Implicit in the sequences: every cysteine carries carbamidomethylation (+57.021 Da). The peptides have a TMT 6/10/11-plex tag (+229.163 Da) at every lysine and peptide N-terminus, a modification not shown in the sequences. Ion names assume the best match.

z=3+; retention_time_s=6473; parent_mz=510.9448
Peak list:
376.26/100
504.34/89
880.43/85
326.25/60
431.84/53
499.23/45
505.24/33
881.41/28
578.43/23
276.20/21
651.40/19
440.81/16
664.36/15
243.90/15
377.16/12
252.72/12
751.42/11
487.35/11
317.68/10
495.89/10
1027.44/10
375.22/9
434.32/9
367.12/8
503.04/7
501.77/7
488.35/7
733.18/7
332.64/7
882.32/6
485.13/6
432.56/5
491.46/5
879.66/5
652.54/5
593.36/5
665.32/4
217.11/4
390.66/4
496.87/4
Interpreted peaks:
* 252.72 = y2++
* 326.25 = y3++
* 332.64 = b4++
* 367.12 = b5-H2O++
* 376.26 = y1
* 377.16 = y1 isotope
* 390.66 = y4++
* 431.84 = b6-H2O++
* 434.32 = y5++
* 440.81 = b6++
* 487.35 = y2-NH3
* 504.34 = y2
* 505.24 = y2 isotope
* 578.43 = b8++
* 593.36 = b3
* 651.40 = y3
* 652.54 = y3 isotope
* 664.36 = b4
* 665.32 = b4 isotope
* 751.42 = b5
* 880.43 = b6
* 881.41 = b6 isotope
* 1027.44 = b7
Ranked matches:
1) ESFASEFQK - high, 99%
Mods: only the fixed ones | Chemical formula: C64[13C]8H109N13[15N]2O21 | Monoisotopic mass: 1529.8132 Da | Error: -0.4 ppm | Explained intensity: 78% | Bond coverage: 6 of 8 | Residues the ladder does not order: E1-F3

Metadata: Organism of origin: Homo sapiens. Proteolysis was carried out with trypsin. Data were collected with CID fragmentation on Orbitrap Fusion. Fragment m/z values are accurate only to about 0.5.